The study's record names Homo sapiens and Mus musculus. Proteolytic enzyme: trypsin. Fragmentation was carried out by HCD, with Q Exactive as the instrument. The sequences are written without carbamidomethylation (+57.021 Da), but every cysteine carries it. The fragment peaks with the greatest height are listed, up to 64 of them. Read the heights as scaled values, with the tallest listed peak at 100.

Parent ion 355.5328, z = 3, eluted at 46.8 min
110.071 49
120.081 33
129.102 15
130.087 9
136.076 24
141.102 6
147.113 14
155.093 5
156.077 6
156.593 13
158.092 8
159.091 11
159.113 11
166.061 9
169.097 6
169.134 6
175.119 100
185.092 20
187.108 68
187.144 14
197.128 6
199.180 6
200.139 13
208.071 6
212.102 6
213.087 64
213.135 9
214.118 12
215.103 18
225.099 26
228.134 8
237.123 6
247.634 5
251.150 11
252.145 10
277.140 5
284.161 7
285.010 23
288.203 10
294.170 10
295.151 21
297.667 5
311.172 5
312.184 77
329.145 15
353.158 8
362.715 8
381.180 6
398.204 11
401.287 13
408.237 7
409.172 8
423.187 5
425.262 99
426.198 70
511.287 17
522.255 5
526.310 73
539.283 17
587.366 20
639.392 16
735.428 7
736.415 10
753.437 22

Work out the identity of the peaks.
110.07  immonium H
156.59  y2++
158.09  y1-NH3
175.12  y1
185.09  a2
187.11  DV-CO internal
200.14  NL-CO internal
213.09  b2
213.14  y3++
214.12  VN internal
215.10  DV internal
228.13  NL internal
251.15  IH internal
284.16  a3
294.17  y2-H2O
295.15  y2-NH3
329.15  DVN internal
398.20  a4
408.24  y3-NH3
409.17  b4-NH3
425.26  y3
426.20  b4
511.29  a5
522.26  b5-NH3
526.31  y4
539.28  b5
639.39  y5
735.43  y6-H2O
736.42  y6-NH3
753.44  y6

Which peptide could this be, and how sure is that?
- PDVNLTIHR - near certain

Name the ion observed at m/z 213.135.
The ion y3++ gives the peak at m/z 213.135; it corresponds to the last 3 residues (IHR), charge 2+.

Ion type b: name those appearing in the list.
b2, b4 and b5.

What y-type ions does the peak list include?
y1, y2, y3, y4, y5 and y6.